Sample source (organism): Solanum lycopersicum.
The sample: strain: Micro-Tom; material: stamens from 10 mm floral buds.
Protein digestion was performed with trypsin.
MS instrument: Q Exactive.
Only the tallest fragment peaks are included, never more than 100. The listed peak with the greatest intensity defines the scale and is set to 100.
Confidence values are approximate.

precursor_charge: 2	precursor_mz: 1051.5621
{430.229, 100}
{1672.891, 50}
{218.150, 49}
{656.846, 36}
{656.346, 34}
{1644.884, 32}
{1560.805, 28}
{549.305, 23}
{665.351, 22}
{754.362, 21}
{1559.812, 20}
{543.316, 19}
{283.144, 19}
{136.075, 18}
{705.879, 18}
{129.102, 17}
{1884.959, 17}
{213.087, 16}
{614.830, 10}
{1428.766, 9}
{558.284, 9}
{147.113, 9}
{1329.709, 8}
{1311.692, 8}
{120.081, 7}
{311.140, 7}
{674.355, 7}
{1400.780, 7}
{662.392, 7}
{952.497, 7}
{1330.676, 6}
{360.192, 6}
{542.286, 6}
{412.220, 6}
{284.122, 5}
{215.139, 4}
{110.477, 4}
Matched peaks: y1-H2O (129.102); imm(Y) (136.075); y1 (147.113); int PD (213.087); int LT (215.139); y2 (218.150); int PDA (284.122); y4-H2O (412.220); y4 (430.229); b4 (542.286); y5 (543.316); b9++ (558.284); b10++ (614.830); y6-H2O (656.346); b11-NH3++ (656.846); b11++ (665.351); y6 (674.355); b12-H2O++ (705.879); b6 (754.362); b8 (952.497); b11-H2O (1311.692); b11 (1329.709); b12 (1428.766); b13 (1559.812); b13 isotope (1560.805); a14 (1644.884); b14 (1672.891); b16 (1884.959)
Peptide: WAQRPDVVYLTVMLPDAK
P(correct): 99%
Close rivals: none
Theoretical neutral mass: 2101.1030 Da
Error: +3.1 ppm
Explained intensity: 87%
Bonds covered: 11 of 17
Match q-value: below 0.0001
Protein match: Co-chaperone protein p23 (A0A3Q7I5R6)
Protein positions: 9-26
Observed mass: 2101.110 Da
Stretches of unproven order: W1-R4, P5-D6, P15-D16